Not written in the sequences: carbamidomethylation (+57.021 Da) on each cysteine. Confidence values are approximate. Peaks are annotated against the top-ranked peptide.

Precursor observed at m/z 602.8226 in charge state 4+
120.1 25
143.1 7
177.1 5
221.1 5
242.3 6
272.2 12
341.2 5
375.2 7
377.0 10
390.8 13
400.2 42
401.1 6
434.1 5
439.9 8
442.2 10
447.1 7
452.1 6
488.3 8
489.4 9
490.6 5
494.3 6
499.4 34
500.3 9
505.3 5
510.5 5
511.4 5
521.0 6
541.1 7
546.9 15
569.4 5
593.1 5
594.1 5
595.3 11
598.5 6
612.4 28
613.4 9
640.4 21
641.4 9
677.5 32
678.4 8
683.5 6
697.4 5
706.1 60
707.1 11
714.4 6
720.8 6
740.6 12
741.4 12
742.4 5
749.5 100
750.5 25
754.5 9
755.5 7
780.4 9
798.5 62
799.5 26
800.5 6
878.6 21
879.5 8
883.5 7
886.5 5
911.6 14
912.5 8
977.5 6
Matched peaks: 120.1 (F immonium); 272.2 (y2); 341.2 (b3); 375.2 (y7++); 400.2 (y4); 401.1 (y4 M+1); 439.9 (y8++); 489.4 (y9++); 494.3 (b5-NH3); 499.4 (y5); 500.3 (y5 M+1); 546.9 (y10++); 612.4 (y6); 613.4 (y6 M+1); 640.4 (b6); 641.4 (b6 M+1); 677.5 (y12++); 706.1 (y13++); 740.6 (y14-H2O++); 749.5 (y7 or y14++); 780.4 (b8-H2O); 798.5 (b8); 799.5 (b8 M+1); 878.6 (y8); 879.5 (y8 M+1); 911.6 (b9); 912.5 (b9 M+1); 977.5 (y9)
Putative peptide: ALRGLETGLSGFNDVEHLVGAPR
Certainty: 99%
Modified residues: none
Calculated monoisotopic mass: 2407.2608 Da
Mass error: +0.2 ppm
Explained intensity: 70%
Bonds covered: 14 of 22
Protein match: Carbamoyl phosphate synthase large chain (carB, A0A7Y7QRS0)
Residues: 397-419
Observed mass: 2407.261 Da

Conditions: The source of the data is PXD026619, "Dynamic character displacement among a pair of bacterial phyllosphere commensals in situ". Species listed for the study: Rhizobium sp. Leaf68 and Sphingomonas sp. Leaf257. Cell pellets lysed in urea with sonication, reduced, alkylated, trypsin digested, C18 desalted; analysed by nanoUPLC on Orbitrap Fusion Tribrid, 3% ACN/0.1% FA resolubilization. Cleavage enzyme: trypsin. Data were collected with HCD fragmentation on Orbitrap Fusion. Fragment masses are of low resolution, good to about 0.5 m/z.